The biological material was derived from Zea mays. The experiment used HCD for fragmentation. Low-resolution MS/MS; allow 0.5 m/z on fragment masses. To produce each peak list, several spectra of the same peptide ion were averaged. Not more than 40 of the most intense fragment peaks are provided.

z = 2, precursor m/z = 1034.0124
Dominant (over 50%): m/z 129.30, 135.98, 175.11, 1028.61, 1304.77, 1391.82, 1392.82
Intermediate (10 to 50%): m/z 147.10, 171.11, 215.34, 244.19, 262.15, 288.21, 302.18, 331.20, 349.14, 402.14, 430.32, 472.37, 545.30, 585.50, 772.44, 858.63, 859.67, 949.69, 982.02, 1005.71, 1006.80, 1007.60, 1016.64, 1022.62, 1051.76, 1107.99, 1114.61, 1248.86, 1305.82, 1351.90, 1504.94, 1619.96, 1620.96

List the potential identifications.
* C[+57.0215]TSVDLSGNQFSGELAILR | secure, 99%

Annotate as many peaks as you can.
175.11 [y1], 244.19 [b2-H2O], 262.15 [b2], 288.21 [y2], 331.20 [b3-H2O], 349.14 [b3], 430.32 [b4-H2O], 472.37 [y4], 545.30 [b5-H2O], 585.50 [y5], 858.63 [y8], 859.67 [y8 M+1], 1005.71 [y9], 1006.80 [y9 M+1], 1304.77 [y12], 1305.82 [y12 M+1], 1391.82 [y13], 1392.82 [y13 M+1], 1504.94 [y14], 1619.96 [y15]

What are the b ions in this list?
b2 and b3.

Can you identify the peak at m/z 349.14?
Ion b3 is the peak at m/z 349.14: the first 3 residues (CTS), charge 1+.

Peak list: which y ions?
y1, y2, y4, y5, y8, y9, y12, y13, y14 and y15.